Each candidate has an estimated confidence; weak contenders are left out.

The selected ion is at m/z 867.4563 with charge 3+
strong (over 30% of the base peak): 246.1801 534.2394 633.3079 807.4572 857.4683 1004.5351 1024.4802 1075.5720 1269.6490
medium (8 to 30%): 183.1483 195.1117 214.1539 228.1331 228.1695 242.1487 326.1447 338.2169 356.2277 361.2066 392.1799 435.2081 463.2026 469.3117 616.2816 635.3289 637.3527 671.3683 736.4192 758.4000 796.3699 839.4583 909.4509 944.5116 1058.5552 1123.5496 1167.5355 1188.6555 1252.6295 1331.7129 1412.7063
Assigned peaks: 246.18: y2 +VK, 361.21: y3 +D, 637.35: y5 +YL, 736.42: y6 +V, 807.46: y7 +A, 944.51: y8 +H, 1058.56: y9 +N, 1269.65: y11 +PN, 635.33: y11^2+, 1412.71: y12 +E[Methyl], 228.17: b2 +KV, 356.23: b3 +Q, 469.31: b4 +L, 671.37: b6 +SD, 758.40: b7 +S, 857.47: b8 +V, 1004.54: b9 +F, 1075.57: b10 +A, 1188.66: b11 +I, 1331.71: b12 +E[Methyl], 1252.63: y11-17, 338.22: b3-18, 839.46: b8-18, 214.15: internal-QL-28, 228.13: internal-VQ, 242.15: internal-QL, 326.14: internal-PNN, 392.18: internal-YLD, 463.20: internal-PNNH, 534.24: internal-PNNHA, 633.31: internal-PNNHAV
Candidate: KVQLSDSVFAIE[Methyl]PNNHAVYLDVK [very likely, 90%]
Theoretical neutral mass: 2599.3646 Da; Precursor error: -6.7 ppm; Explained intensity: 83%; Cleavages seen: 17 of 22; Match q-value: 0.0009; Measured neutral mass: 2599.347 Da; Residues whose order the peaks leave open: K1-V2, S5-D6, P13-N14, Y19-L20, V22-K23

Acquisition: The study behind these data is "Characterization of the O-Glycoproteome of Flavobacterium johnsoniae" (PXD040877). The sample derives from Flavobacterium johnsoniae UW101. Experimental condition: strain: UW101; material: soluble fraction; extract: SDS-PAGE gel bands, trypsin digest. Digestion enzyme: trypsin. Mass spectrometer used: Orbitrap Fusion Lumos.